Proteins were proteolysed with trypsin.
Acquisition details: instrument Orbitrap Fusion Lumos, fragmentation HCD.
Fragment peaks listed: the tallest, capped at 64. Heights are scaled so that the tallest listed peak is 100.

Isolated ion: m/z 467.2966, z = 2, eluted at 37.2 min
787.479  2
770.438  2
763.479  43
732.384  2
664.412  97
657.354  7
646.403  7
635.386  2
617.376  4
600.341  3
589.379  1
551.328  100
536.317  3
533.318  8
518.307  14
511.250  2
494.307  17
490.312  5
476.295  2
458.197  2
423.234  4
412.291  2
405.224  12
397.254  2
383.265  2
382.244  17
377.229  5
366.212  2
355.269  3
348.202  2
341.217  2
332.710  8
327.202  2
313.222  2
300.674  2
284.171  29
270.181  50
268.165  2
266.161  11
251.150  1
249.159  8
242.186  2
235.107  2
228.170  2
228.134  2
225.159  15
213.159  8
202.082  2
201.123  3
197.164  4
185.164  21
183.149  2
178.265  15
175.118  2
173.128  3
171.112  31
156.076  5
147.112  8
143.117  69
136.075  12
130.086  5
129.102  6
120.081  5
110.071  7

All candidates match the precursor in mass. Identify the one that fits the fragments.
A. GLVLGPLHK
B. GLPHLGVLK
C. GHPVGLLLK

Selected: A, GLVLGPLHK. For the b and y ions, the match counts are 13 for A, 8 for B and 2 for C.

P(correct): 99%
Peak identities: 551.328 y5, 664.412 y6, 143.117 a2, 270.181 b3, 763.479 y7, 171.112 b2, 284.171 y2, 185.164 internal-LV-CO, 382.244 y7(2+), 494.307 y4, 405.224 internal-GPLH, 266.161 y2-H2O, 213.159 internal-LV, 147.112 y1, 332.710 y6(2+), 110.071 immonium H, 129.102 y1-H2O, 130.086 y1-NH3, 355.269 a4, 348.202 internal-PLH, 476.295 y4-H2O, 383.265 b4, 397.254 y3, 787.479 b8, 268.165 internal-LGP, 242.186 a3, 251.150 internal-LH